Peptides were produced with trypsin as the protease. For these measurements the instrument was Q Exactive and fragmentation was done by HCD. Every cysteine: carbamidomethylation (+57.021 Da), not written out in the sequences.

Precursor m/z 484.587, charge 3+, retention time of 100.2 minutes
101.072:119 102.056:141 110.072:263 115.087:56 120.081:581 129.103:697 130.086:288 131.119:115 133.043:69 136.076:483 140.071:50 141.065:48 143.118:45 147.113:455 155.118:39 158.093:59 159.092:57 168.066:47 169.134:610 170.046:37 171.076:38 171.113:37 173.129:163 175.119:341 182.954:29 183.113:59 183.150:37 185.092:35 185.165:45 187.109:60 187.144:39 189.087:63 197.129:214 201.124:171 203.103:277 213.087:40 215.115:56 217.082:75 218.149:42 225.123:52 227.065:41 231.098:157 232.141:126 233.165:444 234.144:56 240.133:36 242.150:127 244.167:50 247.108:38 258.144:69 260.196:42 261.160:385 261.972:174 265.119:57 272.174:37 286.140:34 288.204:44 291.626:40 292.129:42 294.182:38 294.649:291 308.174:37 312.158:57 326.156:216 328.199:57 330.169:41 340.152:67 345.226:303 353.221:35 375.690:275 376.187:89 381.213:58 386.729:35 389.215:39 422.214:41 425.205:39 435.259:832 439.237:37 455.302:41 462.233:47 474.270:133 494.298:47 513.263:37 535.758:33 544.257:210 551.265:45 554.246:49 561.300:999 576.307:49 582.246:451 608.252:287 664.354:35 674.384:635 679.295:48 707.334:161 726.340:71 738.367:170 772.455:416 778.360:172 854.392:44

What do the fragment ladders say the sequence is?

Precursor at m/z 484.587 and 3+, hence neutral mass 1450.739 Da.

Here is the y series, read from the C-terminus and starting from water plus a proton (19.018):
y1 175.119: +156.101 = R
y2 232.141: +57.022 = G
y3 345.226: +113.085 = L/I
y4 474.270: +129.044 = E
y5 561.300: +87.030 = S
y6 674.384: +113.084 = L/I
What is left from the last y ion to MH+: 777.36 = an unassigned stretch

Reading from the N-terminal end, the b series starts at a proton (1.007):
b2 171.113: +170.106 = maybe A + V, or G + L/I; order not shown
b3 308.174: +137.061 = H
b4 422.214: +114.040 = N
b5 582.246: +160.032 = C(+57.02)
b6 679.295: +97.049 = P
b7 778.360: +99.065 = V

That gives (170.106 Da)HNCPVLSELGR; these steps do not settle the rest. Any L could be I.

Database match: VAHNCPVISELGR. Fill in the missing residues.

- VA: calculated 170.106, observed 170.106
The peptide's calculated mass is 1450.735 Da.

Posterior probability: 0.99
Ion assignments:
175.119: y1
232.141: y2
345.226: y3
474.270: y4
561.300: y5
674.384: y6
171.113: b2
308.174: b3
422.214: b4
582.246: b5
291.626: b5++
679.295: b6
340.152: b6++
778.360: b7
158.093: y1-NH3
215.115: y2-NH3
328.199: y3-NH3
143.118: a2
312.158: internal ISE-H2O
330.169: internal ISE
102.056: immonium E
110.072: immonium H
133.043: immonium C(cam)